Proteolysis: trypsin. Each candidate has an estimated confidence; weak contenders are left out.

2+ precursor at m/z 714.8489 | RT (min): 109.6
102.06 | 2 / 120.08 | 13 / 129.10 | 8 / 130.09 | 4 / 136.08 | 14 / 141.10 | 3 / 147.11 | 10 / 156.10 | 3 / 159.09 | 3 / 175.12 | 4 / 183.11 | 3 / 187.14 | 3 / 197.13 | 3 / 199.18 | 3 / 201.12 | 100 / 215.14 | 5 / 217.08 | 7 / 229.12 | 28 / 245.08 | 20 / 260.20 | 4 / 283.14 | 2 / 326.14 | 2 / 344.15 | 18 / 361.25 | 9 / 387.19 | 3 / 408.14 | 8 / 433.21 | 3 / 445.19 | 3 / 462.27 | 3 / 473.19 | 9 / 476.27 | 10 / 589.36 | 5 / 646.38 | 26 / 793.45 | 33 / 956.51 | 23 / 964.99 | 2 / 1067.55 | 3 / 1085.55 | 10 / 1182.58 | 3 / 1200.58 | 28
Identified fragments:
147.11	y1 +K
260.20	y2 +L
361.25	y3 +T
476.27	y4 +D
589.36	y5 +L
646.38	y6 +G
793.45	y7 +F
956.51	y8 +Y
1085.55	y9 +E
1200.58	y10 +D
229.12	b2 +DI
344.15	b3 +D
473.19	b4 +E
129.10	y1-H2O
130.09	y1-NH3
1067.55	y9-H2O
1182.58	y10-H2O
326.14	b3-H2O
201.12	a2
445.19	a4
187.14	TL-CO internal
197.13	TL-H2O internal
215.14	TL internal
217.08	DT internal
245.08	DE internal
387.19	GLDT internal
408.14	DEY internal
433.21	FGLD internal
102.06	imm(E)
120.08	imm(F)
136.08	imm(Y)
ID: DIDEYFGLDTLK (0.99)
Cleavages seen: 10 of 11
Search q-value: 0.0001